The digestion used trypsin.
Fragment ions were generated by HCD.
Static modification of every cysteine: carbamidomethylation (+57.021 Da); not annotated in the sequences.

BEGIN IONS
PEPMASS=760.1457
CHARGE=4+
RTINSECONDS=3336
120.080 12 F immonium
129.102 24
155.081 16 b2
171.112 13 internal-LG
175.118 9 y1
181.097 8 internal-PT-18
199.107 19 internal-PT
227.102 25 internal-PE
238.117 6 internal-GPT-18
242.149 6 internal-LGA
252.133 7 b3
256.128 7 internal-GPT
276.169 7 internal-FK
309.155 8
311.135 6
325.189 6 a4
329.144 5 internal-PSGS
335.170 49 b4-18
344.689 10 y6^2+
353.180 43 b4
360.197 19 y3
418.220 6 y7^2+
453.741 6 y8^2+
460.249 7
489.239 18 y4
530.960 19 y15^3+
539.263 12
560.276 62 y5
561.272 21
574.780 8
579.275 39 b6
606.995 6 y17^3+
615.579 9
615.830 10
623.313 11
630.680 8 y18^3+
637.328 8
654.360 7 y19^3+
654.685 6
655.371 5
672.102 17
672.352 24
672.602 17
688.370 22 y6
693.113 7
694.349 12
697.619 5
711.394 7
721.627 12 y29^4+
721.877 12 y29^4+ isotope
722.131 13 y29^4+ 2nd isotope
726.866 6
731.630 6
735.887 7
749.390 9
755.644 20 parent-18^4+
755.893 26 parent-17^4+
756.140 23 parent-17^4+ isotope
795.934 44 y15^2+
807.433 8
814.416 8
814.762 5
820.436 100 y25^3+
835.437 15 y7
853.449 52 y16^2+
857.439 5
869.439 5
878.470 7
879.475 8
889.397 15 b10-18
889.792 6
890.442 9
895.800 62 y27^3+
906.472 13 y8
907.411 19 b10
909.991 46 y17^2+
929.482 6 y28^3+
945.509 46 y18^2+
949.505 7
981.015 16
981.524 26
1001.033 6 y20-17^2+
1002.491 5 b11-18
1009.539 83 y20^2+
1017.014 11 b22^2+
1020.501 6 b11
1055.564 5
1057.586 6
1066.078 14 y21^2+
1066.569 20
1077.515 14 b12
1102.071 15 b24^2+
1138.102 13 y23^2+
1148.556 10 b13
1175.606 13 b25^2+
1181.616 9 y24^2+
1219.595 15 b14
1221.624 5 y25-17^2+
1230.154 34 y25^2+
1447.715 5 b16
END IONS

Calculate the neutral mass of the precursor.
3036.554 Da. Working: subtract the proton mass 1.00728 from the m/z, then multiply by 4.

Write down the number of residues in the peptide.
The peptide is 31 residues long.

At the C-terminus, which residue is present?
That is arginine (R).

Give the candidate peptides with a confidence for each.
1. PGPTPEPSGSLGAALDSSLRAAVAFKAEGQR (confidence 99%)